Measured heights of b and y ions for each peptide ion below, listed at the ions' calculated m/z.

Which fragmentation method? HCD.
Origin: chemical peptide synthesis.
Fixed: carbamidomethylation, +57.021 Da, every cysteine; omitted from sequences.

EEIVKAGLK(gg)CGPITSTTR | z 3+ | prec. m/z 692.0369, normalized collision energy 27
175.119 | 50 [y1];
259.092 | 600 [b2];
276.167 | 60 [y2];
372.177 | 300 [b3];
377.214 | 60 [y3];
388.219 | 250 [y7++];
416.730 | 40 [y8++];
464.246 | 280 [y4];
471.245 | 90 [b4];
496.745 | 150 [y9++];
541.814 | 50 [b9++];
565.294 | 690 [y5];
617.814 | 310 [y10++];
674.356 | 90 [y11++];
678.378 | 130 [y6];
698.866 | 60 [b12++];
702.867 | 120 [y12++];
727.398 | 110 [b7];
738.385 | 320 [y13++];
775.431 | 740 [y7];
802.433 | 730 [y14++];
832.452 | 1000 [y8];
840.483 | 100 [b8];
851.967 | 880 [y15++];
908.509 | 530 [y16++];
992.483 | 750 [y9];
1475.763 | 60 [y13]

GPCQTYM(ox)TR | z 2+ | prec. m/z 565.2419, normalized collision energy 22
155.081 | 330 [b2];
175.119 | 140 [y1];
276.167 | 260 [y2];
315.112 | 750 [b3];
408.189 | 10 [y6++];
423.202 | 280 [y3];
443.171 | 430 [b4];
488.205 | 810 [y7++];
536.731 | 510 [y8++];
544.218 | 290 [b5];
586.265 | 800 [y4];
687.313 | 1000 [y5];
707.282 | 70 [b6];
815.372 | 870 [y6];
854.317 | 90 [b7];
955.365 | 40 [b8];
975.402 | 560 [y7]

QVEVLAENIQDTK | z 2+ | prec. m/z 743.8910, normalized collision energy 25
147.113 | 30 [y1];
228.134 | 240 [b2];
248.160 | 130 [y2];
357.177 | 230 [b3];
363.187 | 140 [y3];
456.245 | 180 [b4];
491.246 | 60 [y4];
718.373 | 130 [y6];
847.416 | 430 [y7];
883.452 | 40 [b8];
918.453 | 1000 [y8];
1031.537 | 760 [y9];
1130.605 | 270 [y10];
1259.648 | 530 [y11]

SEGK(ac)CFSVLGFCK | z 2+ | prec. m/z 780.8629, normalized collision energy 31
147.113 | 60 [y1];
217.082 | 270 [b2];
274.103 | 30 [b3];
307.143 | 570 [y2];
444.209 | 190 [b4];
454.212 | 180 [y3];
511.233 | 860 [y4];
604.240 | 30 [b5];
624.317 | 620 [y5];
644.315 | 70 [y10++];
723.386 | 210 [y6];
751.308 | 10 [b6];
810.418 | 510 [y7];
838.340 | 10 [b7];
957.486 | 580 [y8];
1117.517 | 1000 [y9];
1287.622 | 50 [y10];
1344.644 | 230 [y11]

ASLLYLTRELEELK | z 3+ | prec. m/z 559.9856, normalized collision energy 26
147.113 | 30 [y1];
159.076 | 120 [b2];
260.197 | 80 [y2];
272.160 | 80 [b3];
385.245 | 40 [b4];
389.239 | 20 [y3];
458.759 | 20 [y7++];
509.282 | 70 [y8++];
518.282 | 20 [y4];
565.824 | 180 [y9++];
631.366 | 10 [y5];
647.356 | 1000 [y10++];
703.898 | 990 [y11++];
760.440 | 680 [y12++];
803.956 | 280 [y13++]

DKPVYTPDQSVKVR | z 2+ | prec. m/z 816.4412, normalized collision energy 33
175.119 | 90 [y1];
244.129 | 90 [b2];
274.187 | 30 [y2];
341.182 | 20 [b3];
402.282 | 40 [y3];
440.250 | 40 [b4];
464.764 | 120 [y8++];
501.351 | 20 [y4];
515.288 | 40 [y9++];
596.820 | 60 [y10++];
603.314 | 30 [b5];
646.354 | 20 [y11++];
694.880 | 450 [y12++];
704.361 | 40 [b6];
716.441 | 280 [y6];
758.928 | 80 [y13++];
831.468 | 40 [y7];
928.521 | 1000 [y8];
1029.569 | 440 [y9];
1192.632 | 640 [y10];
1291.700 | 150 [y11];
1388.753 | 270 [y12]

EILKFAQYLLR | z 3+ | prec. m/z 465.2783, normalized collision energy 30
175.119 | 250 [y1];
201.147 | 30 [y3++];
243.134 | 40 [b2];
282.679 | 40 [y4++];
288.203 | 460 [y2];
401.287 | 680 [y3];
519.808 | 290 [y8++];
564.350 | 1000 [y4];
576.350 | 190 [y9++];
692.409 | 180 [y5];
763.446 | 180 [y6];
830.477 | 10 [b7];
910.515 | 380 [y7];
1038.609 | 10 [y8]

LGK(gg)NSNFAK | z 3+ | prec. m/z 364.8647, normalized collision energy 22
147.113 | 360 [y1];
171.113 | 120 [b2];
183.113 | 70 [y3++];
207.129 | 50 [b3++];
218.150 | 330 [y2];
264.150 | 60 [b4++];
283.650 | 100 [y5++];
307.666 | 30 [b5++];
340.672 | 20 [y6++];
365.218 | 980 [y3];
413.251 | 100 [b3];
438.222 | 40 [b7++];
461.741 | 1000 [y7++];
479.261 | 490 [y4];
527.294 | 60 [b4];
566.293 | 380 [y5];
614.326 | 70 [b5];
680.336 | 650 [y6];
728.369 | 60 [b6];
922.474 | 60 [y7]

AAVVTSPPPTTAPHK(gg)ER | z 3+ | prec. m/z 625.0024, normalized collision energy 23
143.081 | 20 [b2];
242.150 | 160 [b3];
341.218 | 70 [b4];
442.266 | 50 [b5];
529.298 | 40 [b6];
575.802 | 20 [y9++];
624.328 | 550 [y10++];
672.855 | 1000 [y11++];
716.371 | 320 [y12++];
766.894 | 390 [y13++];
780.411 | 30 [y5];
816.429 | 200 [y14++];
865.963 | 10 [y15++];
1150.596 | 20 [y9];
1247.649 | 20 [y10]

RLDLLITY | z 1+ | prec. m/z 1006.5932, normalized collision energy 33
270.192 | 90 [b2];
385.219 | 1000 [b3];
498.303 | 160 [b4];
611.388 | 130 [b5];
724.472 | 210 [b6];
825.519 | 150 [b7]

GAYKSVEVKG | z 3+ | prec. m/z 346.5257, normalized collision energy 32
129.066 | 430 [b2];
204.134 | 1000 [y2];
292.129 | 30 [b3];
303.203 | 400 [y3];
373.724 | 130 [y7++];
432.245 | 210 [y4];
455.256 | 40 [y8++];
507.256 | 80 [b5];
531.314 | 80 [y5];
618.346 | 430 [y6];
746.441 | 120 [y7]

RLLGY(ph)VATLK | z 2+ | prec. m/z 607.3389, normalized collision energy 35
147.113 | 1000 [y1];
260.197 | 570 [y2];
270.192 | 190 [b2];
342.167 | 100 [b5++];
361.245 | 250 [y3];
383.277 | 210 [b3];
391.702 | 60 [b6++];
427.220 | 60 [b7++];
432.282 | 100 [y4];
440.298 | 90 [b4];
477.744 | 180 [b8++];
531.350 | 20 [y5];
683.328 | 560 [b5];
782.396 | 610 [b6];
831.401 | 80 [y7];
853.433 | 710 [b7];
944.485 | 70 [y8];
954.481 | 350 [b8];
1057.569 | 20 [y9];
1067.565 | 190 [b9]